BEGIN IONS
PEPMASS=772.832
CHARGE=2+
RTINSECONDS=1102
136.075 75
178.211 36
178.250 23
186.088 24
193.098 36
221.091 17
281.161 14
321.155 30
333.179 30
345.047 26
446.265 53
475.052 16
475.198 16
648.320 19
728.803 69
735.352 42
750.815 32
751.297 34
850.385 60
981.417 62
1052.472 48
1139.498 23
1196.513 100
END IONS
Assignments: [(136.075, "Imm-Y"), (186.088, "b(3)"), (193.098, "int(GY-CO)"), (221.091, "int(GY)"), (333.179, "y(3)"), (446.265, "y(4)"), (475.198, "b(6)-H2O"), (648.320, "y(6)"), (735.352, "y(7)"), (850.385, "y(8)"), (981.417, "y(9)"), (1052.472, "y(10)"), (1139.498, "y(11)"), (1196.513, "y(12)")]
Assignment: GAGYGSAMDSSDIGEK
Estimated probability: 99%
PTMs: none
Calculated mass: 1543.6461 Da
Matched intensity: 68%
Protein match: Uncharacterized protein (I4F81_005687, A0ACC3BZ39)

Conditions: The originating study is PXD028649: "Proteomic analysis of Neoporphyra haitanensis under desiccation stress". Biological source: Pyropia haitanensis. Sample conditions: material: thalli; treatment: desiccation to 5% relative water content. The protein sample was treated with trypsin for digestion. Instrument: Orbitrap Fusion Lumos, HCD.